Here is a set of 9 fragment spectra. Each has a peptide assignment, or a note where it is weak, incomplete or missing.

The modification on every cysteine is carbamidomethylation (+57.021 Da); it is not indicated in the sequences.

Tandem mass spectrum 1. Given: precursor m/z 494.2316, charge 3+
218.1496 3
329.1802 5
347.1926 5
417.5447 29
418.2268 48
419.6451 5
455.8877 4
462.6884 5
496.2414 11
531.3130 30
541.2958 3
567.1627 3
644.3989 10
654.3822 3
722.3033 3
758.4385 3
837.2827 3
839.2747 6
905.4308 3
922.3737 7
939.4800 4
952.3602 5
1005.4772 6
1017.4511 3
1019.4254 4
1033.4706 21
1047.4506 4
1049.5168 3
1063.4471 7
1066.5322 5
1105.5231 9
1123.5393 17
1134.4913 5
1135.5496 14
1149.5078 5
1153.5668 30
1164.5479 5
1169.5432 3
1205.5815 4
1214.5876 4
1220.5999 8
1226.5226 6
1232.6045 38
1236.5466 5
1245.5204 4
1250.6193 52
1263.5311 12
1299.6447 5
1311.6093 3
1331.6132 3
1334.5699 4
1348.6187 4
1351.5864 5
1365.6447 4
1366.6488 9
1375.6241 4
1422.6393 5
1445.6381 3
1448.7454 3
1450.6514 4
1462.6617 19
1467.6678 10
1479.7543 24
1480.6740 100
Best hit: unknown

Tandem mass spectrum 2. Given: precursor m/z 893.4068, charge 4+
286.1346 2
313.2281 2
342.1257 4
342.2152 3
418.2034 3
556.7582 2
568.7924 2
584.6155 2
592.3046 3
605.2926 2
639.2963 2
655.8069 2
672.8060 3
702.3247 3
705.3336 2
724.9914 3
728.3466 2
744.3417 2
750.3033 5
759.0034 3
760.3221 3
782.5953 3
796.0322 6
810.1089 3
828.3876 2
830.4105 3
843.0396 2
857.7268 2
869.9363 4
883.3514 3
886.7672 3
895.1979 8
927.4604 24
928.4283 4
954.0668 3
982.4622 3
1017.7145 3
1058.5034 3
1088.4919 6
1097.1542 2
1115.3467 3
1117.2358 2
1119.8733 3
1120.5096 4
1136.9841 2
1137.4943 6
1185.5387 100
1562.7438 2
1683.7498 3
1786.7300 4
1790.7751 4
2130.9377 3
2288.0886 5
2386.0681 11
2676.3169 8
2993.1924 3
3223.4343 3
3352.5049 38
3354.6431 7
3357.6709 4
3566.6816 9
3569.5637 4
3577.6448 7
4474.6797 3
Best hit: no peptide assigned

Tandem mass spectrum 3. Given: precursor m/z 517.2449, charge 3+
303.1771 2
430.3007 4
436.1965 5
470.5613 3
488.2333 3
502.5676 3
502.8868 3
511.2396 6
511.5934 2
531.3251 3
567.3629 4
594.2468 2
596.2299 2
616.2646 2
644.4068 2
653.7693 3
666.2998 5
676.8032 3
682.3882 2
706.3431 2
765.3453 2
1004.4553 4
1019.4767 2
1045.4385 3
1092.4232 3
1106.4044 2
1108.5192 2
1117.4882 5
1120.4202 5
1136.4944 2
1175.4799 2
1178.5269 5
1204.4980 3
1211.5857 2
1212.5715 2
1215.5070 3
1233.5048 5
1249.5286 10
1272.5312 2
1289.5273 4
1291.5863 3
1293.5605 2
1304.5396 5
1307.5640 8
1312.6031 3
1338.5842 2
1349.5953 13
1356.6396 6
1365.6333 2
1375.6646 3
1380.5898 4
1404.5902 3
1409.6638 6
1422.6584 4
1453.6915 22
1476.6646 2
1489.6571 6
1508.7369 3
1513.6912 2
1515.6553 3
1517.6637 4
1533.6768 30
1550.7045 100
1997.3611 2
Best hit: SLTNDWEDHLAVK plus a sodium ion in place of a proton (+21.982 Da), site not determined
Chance of being right: 0.90
Ions assigned:
303.1771 2 none
430.3007 4 y4
436.1965 5 none
470.5613 3 none
488.2333 3 y12^3
502.5676 3 none
502.8868 3 none
511.2396 6 precursor-H2O^3
511.5934 2 none
531.3251 3 none
567.3629 4 y5
594.2468 2 none
596.2299 2 none
616.2646 2 y10-NH3^2
644.4068 2 none
653.7693 3 none
666.2998 5 y11-H2O^2
676.8032 3 none
682.3882 2 y6
706.3431 2 none
765.3453 2 none
1004.4553 4 none
1019.4767 2 y8
1045.4385 3 none
1092.4232 3 a9
1106.4044 2 none
1108.5192 2 none
1117.4882 5 y9-NH3
1120.4202 5 b9
1136.4944 2 none
1175.4799 2 none
1178.5269 5 none
1204.4980 3 none
1211.5857 2 none
1212.5715 2 none
1215.5070 3 b10-H2O
1233.5048 5 b10
1249.5286 10 none
1272.5312 2 none
1289.5273 4 none
1291.5863 3 none
1293.5605 2 none
1304.5396 5 b11
1307.5640 8 none
1312.6031 3 none
1338.5842 2 none
1349.5953 13 y11
1356.6396 6 none
1365.6333 2 none
1375.6646 3 none
1380.5898 4 none
1404.5902 3 none
1409.6638 6 none
1422.6584 4 none
1453.6915 22 none
1476.6646 2 none
1489.6571 6 none
1508.7369 3 none
1513.6912 2 none
1515.6553 3 none
1517.6637 4 none
1533.6768 30 none
1550.7045 100 none
1997.3611 2 none

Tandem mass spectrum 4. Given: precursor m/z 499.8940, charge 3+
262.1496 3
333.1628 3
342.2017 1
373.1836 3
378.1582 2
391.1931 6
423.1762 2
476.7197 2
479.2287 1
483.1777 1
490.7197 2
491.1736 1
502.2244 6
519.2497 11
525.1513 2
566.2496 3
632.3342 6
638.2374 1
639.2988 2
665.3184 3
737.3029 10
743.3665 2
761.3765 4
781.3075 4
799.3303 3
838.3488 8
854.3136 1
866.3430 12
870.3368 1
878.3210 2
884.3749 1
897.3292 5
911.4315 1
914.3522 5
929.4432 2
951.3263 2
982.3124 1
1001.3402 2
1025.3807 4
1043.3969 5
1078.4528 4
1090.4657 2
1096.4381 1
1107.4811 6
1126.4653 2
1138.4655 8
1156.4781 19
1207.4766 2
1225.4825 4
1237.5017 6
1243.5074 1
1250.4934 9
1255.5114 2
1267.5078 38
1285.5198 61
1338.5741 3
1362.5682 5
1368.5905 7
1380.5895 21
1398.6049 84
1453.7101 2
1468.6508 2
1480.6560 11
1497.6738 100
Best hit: VLELEDELQESR plus a calcium ion in place of two protons (+37.947 Da), site not determined
Chance of being right: 0.90
Ions assigned:
262.1496 3 y2
333.1628 3 none
342.2017 1 b3
373.1836 3 y3-H2O
378.1582 2 none
391.1931 6 y3
423.1762 2 none
476.7197 2 none
479.2287 1 none
483.1777 1 none
490.7197 2 none
491.1736 1 none
502.2244 6 y4-NH3
519.2497 11 y4
525.1513 2 internal ELED[+37.9469]
566.2496 3 none
632.3342 6 y5
638.2374 1 none
639.2988 2 none
665.3184 3 none
737.3029 10 b6
743.3665 2 y6-H2O
761.3765 4 y6
781.3075 4 none
799.3303 3 none
838.3488 8 a7
854.3136 1 none
866.3430 12 b7
870.3368 1 none
878.3210 2 none
884.3749 1 none
897.3292 5 y7-NH3
911.4315 1 none
914.3522 5 y7
929.4432 2 none
951.3263 2 none
982.3124 1 none
1001.3402 2 none
1025.3807 4 y8-H2O
1043.3969 5 y8
1078.4528 4 none
1090.4657 2 b9-NH3
1096.4381 1 none
1107.4811 6 b9
1126.4653 2 none
1138.4655 8 y9-H2O
1156.4781 19 y9
1207.4766 2 none
1225.4825 4 none
1237.5017 6 none
1243.5074 1 none
1250.4934 9 none
1255.5114 2 none
1267.5078 38 y10-H2O
1285.5198 61 y10
1338.5741 3 none
1362.5682 5 none
1368.5905 7 none
1380.5895 21 y11-H2O
1398.6049 84 y11
1453.7101 2 none
1468.6508 2 none
1480.6560 11 none
1497.6738 100 precursor

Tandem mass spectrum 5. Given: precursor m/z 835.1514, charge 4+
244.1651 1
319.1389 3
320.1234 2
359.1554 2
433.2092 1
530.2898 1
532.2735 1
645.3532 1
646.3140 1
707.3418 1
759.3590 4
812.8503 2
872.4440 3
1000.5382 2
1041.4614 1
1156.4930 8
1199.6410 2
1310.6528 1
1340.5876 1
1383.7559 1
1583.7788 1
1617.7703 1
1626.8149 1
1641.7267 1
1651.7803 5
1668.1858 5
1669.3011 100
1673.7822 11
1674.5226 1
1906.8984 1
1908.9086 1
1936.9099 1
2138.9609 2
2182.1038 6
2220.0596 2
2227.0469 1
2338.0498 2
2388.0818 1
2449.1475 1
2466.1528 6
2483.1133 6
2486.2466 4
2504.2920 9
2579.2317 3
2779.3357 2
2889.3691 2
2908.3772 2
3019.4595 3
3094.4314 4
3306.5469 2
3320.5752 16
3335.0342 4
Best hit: NGFIQSLKDDPSQSANVLGEAQKLNDSQAPK and a calcium ion in place of two protons (+37.947 Da), position not fixed by the fragments
Chance of being right: 0.40
Lower-ranked matches: something else (0.60)
Ions assigned:
244.1651 1 y2
319.1389 3 b3
320.1234 2 none
359.1554 2 none
433.2092 1 none
530.2898 1 y5
532.2735 1 none
645.3532 1 none
646.3140 1 none
707.3418 1 none
759.3590 4 y7
812.8503 2 none
872.4440 3 y8
1000.5382 2 y9
1041.4614 1 b9
1156.4930 8 b10
1199.6410 2 y11
1310.6528 1 none
1340.5876 1 b12
1383.7559 1 none
1583.7788 1 y29^2
1617.7703 1 none
1626.8149 1 none
1641.7267 1 none
1651.7803 5 none
1668.1858 5 none
1669.3011 100 precursor^2
1673.7822 11 none
1674.5226 1 none
1906.8984 1 none
1908.9086 1 none
1936.9099 1 none
2138.9609 2 b20
2182.1038 6 y21
2220.0596 2 none
2227.0469 1 none
2338.0498 2 b22
2388.0818 1 none
2449.1475 1 none
2466.1528 6 b23
2483.1133 6 none
2486.2466 4 none
2504.2920 9 none
2579.2317 3 b24
2779.3357 2 none
2889.3691 2 y27-NH3
2908.3772 2 none
3019.4595 3 y28
3094.4314 4 b29
3306.5469 2 none
3320.5752 16 none
3335.0342 4 none

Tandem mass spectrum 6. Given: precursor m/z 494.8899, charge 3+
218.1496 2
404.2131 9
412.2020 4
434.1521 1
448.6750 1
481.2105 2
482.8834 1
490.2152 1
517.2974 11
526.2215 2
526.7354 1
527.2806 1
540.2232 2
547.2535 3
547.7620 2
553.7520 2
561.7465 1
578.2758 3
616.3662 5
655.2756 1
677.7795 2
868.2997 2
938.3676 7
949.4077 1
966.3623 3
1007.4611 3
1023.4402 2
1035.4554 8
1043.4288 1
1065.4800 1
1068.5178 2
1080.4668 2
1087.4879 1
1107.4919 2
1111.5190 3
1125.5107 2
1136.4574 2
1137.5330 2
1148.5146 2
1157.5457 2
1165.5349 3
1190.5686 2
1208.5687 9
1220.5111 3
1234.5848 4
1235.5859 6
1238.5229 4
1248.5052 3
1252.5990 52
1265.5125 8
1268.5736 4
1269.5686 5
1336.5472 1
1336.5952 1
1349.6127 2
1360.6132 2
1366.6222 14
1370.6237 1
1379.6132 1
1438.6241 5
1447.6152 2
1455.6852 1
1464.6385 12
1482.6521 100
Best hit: unknown

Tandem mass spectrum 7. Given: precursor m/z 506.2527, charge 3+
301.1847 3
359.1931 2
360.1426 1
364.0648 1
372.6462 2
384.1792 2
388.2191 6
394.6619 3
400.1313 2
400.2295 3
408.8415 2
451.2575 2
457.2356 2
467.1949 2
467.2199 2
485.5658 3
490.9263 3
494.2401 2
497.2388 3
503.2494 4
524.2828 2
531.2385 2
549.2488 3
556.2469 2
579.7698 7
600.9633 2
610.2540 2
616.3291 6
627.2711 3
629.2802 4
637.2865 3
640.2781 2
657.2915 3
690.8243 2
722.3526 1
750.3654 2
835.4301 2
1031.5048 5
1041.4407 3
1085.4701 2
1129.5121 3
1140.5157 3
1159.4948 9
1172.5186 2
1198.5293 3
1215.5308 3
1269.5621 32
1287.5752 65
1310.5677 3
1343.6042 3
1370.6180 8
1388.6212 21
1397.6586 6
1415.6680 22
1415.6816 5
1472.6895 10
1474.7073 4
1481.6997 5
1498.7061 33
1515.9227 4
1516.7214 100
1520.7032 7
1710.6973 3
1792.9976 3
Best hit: TKEVYELLDSPGK, carrying a potassium ion in place of a proton (+37.956 Da) at an undetermined site
Chance of being right: 0.90
Ions assigned:
301.1847 3 y3
359.1931 2 b3
360.1426 1 none
364.0648 1 none
372.6462 2 none
384.1792 2 none
388.2191 6 y4
394.6619 3 b6^2
400.1313 2 none
400.2295 3 none
408.8415 2 none
451.2575 2 none
457.2356 2 none
467.1949 2 none
467.2199 2 none
485.5658 3 none
490.9263 3 none
494.2401 2 none
497.2388 3 none
503.2494 4 y5
524.2828 2 none
531.2385 2 none
549.2488 3 none
556.2469 2 b9-H2O^2
579.7698 7 y10^2
600.9633 2 none
610.2540 2 none
616.3291 6 y6
627.2711 3 none
629.2802 4 none
637.2865 3 none
640.2781 2 none
657.2915 3 none
690.8243 2 none
722.3526 1 none
750.3654 2 none
835.4301 2 none
1031.5048 5 none
1041.4407 3 none
1085.4701 2 none
1129.5121 3 b9
1140.5157 3 y10-H2O
1159.4948 9 none
1172.5186 2 none
1198.5293 3 b10-H2O
1215.5308 3 none
1269.5621 32 y11-H2O
1287.5752 65 y11
1310.5677 3 none
1343.6042 3 none
1370.6180 8 b12
1388.6212 21 none
1397.6586 6 y12-H2O
1415.6680 22 none
1415.6816 5 y12
1472.6895 10 none
1474.7073 4 none
1481.6997 5 none
1498.7061 33 none
1515.9227 4 none
1516.7214 100 precursor
1520.7032 7 none
1710.6973 3 none
1792.9976 3 none

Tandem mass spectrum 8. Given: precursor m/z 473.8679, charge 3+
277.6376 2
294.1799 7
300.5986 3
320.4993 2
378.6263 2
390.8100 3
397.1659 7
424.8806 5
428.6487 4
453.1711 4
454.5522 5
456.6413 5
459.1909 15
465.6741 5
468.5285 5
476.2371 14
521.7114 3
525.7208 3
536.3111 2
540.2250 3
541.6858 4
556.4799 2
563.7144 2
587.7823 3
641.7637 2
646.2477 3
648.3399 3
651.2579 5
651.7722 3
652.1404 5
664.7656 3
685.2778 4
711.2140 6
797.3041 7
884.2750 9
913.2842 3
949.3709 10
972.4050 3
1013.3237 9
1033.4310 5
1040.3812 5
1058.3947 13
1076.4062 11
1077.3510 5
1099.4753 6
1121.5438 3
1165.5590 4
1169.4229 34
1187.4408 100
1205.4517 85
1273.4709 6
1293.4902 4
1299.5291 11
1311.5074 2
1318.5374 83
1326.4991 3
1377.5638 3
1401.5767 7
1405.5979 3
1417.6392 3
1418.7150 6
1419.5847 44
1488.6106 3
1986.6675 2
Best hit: TLEEDEEELFK and a potassium ion in place of a proton (+37.956 Da), position not fixed by the fragments
Chance of being right: 0.90
Ions assigned:
277.6376 2 none
294.1799 7 y2
300.5986 3 none
320.4993 2 none
378.6263 2 none
390.8100 3 none
397.1659 7 none
424.8806 5 none
428.6487 4 none
453.1711 4 none
454.5522 5 none
456.6413 5 none
459.1909 15 none
465.6741 5 y7-NH3^2
468.5285 5 none
476.2371 14 none
521.7114 3 none
525.7208 3 none
536.3111 2 y4
540.2250 3 none
541.6858 4 none
556.4799 2 none
563.7144 2 none
587.7823 3 none
641.7637 2 none
646.2477 3 none
648.3399 3 none
651.2579 5 y10-NH3^2
651.7722 3 none
652.1404 5 none
664.7656 3 none
685.2778 4 none
711.2140 6 none
797.3041 7 none
884.2750 9 b7
913.2842 3 none
949.3709 10 none
972.4050 3 none
1013.3237 9 b8
1033.4310 5 none
1040.3812 5 none
1058.3947 13 y8-H2O
1076.4062 11 y8
1077.3510 5 none
1099.4753 6 none
1121.5438 3 none
1165.5590 4 none
1169.4229 34 none
1187.4408 100 y9-H2O
1205.4517 85 y9
1273.4709 6 b10
1293.4902 4 none
1299.5291 11 none
1311.5074 2 none
1318.5374 83 y10
1326.4991 3 none
1377.5638 3 none
1401.5767 7 none
1405.5979 3 none
1417.6392 3 none
1418.7150 6 none
1419.5847 44 precursor
1488.6106 3 none
1986.6675 2 none

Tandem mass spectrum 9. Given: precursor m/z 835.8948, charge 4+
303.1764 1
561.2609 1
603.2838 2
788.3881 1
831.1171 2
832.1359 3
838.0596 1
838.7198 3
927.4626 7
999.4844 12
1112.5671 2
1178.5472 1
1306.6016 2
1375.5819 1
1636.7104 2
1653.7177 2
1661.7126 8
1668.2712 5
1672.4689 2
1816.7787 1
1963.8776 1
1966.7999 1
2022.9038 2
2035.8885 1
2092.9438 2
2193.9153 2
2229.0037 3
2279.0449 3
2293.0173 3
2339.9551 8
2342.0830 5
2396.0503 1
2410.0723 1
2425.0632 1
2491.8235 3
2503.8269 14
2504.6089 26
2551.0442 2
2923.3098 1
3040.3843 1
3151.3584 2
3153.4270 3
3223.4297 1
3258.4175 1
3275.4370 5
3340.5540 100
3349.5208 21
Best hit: ADNKFNKEQQNAFYEILHLPNLNEEQR and a calcium ion in place of two protons (+37.947 Da), position not fixed by the fragments
Chance of being right: 0.40
Lower-ranked matches: something else (0.60)
Ions assigned:
303.1764 1 y2
561.2609 1 y4
603.2838 2 none
788.3881 1 y6
831.1171 2 none
832.1359 3 none
838.0596 1 none
838.7198 3 none
927.4626 7 none
999.4844 12 y8
1112.5671 2 y9
1178.5472 1 none
1306.6016 2 none
1375.5819 1 none
1636.7104 2 none
1653.7177 2 none
1661.7126 8 none
1668.2712 5 none
1672.4689 2 none
1816.7787 1 none
1963.8776 1 none
1966.7999 1 none
2022.9038 2 none
2035.8885 1 none
2092.9438 2 none
2193.9153 2 none
2229.0037 3 b18
2279.0449 3 none
2293.0173 3 none
2339.9551 8 none
2342.0830 5 b19
2396.0503 1 none
2410.0723 1 none
2425.0632 1 none
2491.8235 3 none
2503.8269 14 none
2504.6089 26 none
2551.0442 2 none
2923.3098 1 none
3040.3843 1 none
3151.3584 2 none
3153.4270 3 none
3223.4297 1 none
3258.4175 1 none
3275.4370 5 none
3340.5540 100 precursor
3349.5208 21 none

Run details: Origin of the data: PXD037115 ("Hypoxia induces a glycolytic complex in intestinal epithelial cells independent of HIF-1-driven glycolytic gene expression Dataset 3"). In terms of species, the sample is from Homo sapiens. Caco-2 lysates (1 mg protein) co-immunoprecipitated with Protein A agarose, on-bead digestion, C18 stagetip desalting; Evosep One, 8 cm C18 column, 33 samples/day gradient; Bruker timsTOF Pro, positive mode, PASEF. Proteins were digested with trypsin. Charge deconvolution was applied to those fragments whose charge was readable.